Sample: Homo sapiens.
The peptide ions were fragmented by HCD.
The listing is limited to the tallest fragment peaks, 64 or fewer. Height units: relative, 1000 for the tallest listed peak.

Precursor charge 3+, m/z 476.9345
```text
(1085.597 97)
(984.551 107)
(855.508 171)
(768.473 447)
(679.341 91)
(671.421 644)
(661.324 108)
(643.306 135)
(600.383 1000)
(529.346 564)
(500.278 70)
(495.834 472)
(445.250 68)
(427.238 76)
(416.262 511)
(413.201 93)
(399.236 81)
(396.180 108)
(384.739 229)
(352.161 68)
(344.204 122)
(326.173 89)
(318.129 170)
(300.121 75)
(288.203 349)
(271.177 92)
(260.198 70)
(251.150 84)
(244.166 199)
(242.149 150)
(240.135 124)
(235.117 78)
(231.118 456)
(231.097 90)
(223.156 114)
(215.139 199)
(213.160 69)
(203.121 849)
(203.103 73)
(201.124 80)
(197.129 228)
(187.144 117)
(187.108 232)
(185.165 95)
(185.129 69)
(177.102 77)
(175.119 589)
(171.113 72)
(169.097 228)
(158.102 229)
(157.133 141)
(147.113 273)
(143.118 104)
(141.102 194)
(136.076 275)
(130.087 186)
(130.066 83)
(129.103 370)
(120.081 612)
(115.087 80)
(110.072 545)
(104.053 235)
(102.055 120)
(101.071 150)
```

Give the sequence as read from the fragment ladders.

The precursor sits at m/z 476.9345 with charge 3+, so the neutral mass is 1427.782 Da.

y ladder as read from the C-terminus, with water plus a proton (19.018) as the base:
y1 175.119: +156.101 = R
y2 288.203: +113.084 = L/I
y3 416.262: +128.059 = Q
y4 529.346: +113.084 = L/I
y5 600.383: +71.037 = A
y6 671.421: +71.038 = A
y7 768.473: +97.052 = P
y8 855.508: +87.035 = S
y9 984.551: +129.043 = E
y10 1085.597: +101.046 = T
From the final y ion to the whole peptide (MH+): 343.19 = a gap that this step does not resolve

Start at 1.007 (a proton) and follow the b series from the N-terminus:
b2 231.118: +230.111 = tentatively M + V, order unknown
b3 344.204: +113.086 = L/I
b4 445.250: +101.046 = T
b6 661.324: +216.074 = tentatively D + T, or E + S, order unknown

Reading, N- to C-terminus: (230.111 Da)LTESPAALQLR (unresolved stretches are given as masses). L = Leu or Ile.

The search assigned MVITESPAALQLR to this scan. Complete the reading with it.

230.111: MV, 230.109 by calculation
Calculated mass 1427.781 Da; observed 1427.782 Da.

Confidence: 0.99
Assignments: 600.38 = y5, 203.12 = a2, 671.42 = y6, 175.12 = y1, 529.35 = y4, 416.26 = y3, 231.12 = b2, 768.47 = y7, 288.20 = y2, 104.05 = M immonium, 384.74 = y7(2+), 169.10 = int(PA), 197.13 = int(IT-H2O), 215.14 = int(IT), 141.10 = int(PA-CO), 855.51 = y8, 318.13 = int(TES), 101.07 = Q immonium, 242.15 = int(LQ), 157.13 = int(AL-CO), 643.31 = b6-H2O, 240.14 = int(PAA), 344.20 = b3, 102.06 = E immonium, 187.14 = int(IT-CO), 661.32 = b6, 984.55 = y9, 1085.60 = y10, 185.17 = int(VI-CO), 271.18 = y2-NH3, 231.10 = int(TE), 399.24 = y3-NH3, 427.24 = b4-H2O, 300.12 = int(TES-H2O), 203.10 = int(TE-CO), 213.16 = int(VI), 185.13 = int(AL), 445.25 = b4